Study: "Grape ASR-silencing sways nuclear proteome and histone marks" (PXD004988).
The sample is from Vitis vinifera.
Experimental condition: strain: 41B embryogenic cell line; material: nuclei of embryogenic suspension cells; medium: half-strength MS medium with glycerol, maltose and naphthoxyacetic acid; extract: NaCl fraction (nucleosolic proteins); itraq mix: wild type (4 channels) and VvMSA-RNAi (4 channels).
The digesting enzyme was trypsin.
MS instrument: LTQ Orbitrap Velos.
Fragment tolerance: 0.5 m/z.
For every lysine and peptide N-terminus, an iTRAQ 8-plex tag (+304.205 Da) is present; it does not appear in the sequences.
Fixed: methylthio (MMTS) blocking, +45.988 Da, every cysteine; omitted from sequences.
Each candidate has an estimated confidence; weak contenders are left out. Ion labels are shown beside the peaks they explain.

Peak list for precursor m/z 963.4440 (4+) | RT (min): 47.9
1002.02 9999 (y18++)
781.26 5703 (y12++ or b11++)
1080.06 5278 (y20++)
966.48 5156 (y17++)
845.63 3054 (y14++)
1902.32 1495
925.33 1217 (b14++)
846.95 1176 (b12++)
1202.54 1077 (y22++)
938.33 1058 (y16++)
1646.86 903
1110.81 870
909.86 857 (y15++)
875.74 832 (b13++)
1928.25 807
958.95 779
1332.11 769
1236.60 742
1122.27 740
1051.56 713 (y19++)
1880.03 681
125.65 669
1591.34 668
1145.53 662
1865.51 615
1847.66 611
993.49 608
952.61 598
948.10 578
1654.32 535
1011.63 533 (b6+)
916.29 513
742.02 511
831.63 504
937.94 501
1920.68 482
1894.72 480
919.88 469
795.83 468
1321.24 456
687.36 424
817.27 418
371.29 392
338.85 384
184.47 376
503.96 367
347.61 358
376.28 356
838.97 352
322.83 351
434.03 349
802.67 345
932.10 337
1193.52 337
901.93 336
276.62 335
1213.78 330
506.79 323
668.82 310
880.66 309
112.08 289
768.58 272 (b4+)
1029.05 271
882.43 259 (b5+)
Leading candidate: DYANNEN(+0.98)SFSNMGVAGGQGAPEDGEGGKPSER, more likely than not, 75%; else DYANNENSFSN(+0.98)MGVAGGQGAPEDGEGGKPSER, less likely, 15%
Observed mass: 3849.747 Da